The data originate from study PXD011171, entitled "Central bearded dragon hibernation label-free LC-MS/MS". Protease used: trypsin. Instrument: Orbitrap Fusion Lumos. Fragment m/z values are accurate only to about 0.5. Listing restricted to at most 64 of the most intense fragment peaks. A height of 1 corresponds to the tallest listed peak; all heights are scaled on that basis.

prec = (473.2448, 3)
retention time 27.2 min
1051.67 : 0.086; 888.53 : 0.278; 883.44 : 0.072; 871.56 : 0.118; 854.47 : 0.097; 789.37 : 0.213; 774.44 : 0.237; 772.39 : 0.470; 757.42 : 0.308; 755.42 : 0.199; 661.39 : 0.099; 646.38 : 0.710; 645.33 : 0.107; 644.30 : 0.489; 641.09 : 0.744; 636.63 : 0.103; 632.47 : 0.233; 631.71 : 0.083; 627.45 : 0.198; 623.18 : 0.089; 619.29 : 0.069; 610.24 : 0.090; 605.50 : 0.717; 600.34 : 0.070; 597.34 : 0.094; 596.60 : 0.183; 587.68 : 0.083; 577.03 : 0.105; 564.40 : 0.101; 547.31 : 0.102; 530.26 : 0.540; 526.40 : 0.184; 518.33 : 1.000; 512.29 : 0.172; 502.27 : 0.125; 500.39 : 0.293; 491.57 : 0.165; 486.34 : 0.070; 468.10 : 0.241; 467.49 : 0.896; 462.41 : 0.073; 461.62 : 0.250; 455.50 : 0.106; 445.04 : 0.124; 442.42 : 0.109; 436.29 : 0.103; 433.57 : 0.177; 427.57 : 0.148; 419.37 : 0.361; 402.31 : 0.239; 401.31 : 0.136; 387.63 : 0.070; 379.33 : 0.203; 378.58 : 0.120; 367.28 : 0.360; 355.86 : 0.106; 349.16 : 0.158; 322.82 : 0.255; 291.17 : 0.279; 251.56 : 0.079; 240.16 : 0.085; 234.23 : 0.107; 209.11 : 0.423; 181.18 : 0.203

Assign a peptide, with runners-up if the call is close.
1) HAGTYNQKVQGSK (confident, 99%)

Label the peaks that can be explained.
a2 = 181.18 | b2 = 209.11 | y2 = 234.23 | y3 = 291.17 | b6^2 = 322.82 | b4-H2O = 349.16 | b4 = 367.28 | y7^2 = 387.63 | y4 = 419.37 | y8^2 = 445.04 | prec-H2O^3 = 467.49 | b9^2 or y5-H2O = 500.39 | a5 = 502.27 | b5-H2O = 512.29 | y5 = 518.33 | y9^2 = 526.40 | b5 = 530.26 | b10^2 = 564.40 | y10^2 = 577.03 | y11^2 = 605.50 | b12-H2O^2 = 627.45 | b12^2 = 636.63 | y12^2 = 641.09 | b6 = 644.30 | b6 13C = 645.33 | y6 = 646.38 | b7 = 772.39 | y7 = 774.44 | b8-NH3 = 883.44 | y8 = 888.53 | y9 = 1051.67

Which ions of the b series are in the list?
b2, b4, b5, b6, b7, b10 and b12.

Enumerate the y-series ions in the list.
y2, y3, y4, y5, y6, y7, y8, y9, y10, y11 and y12.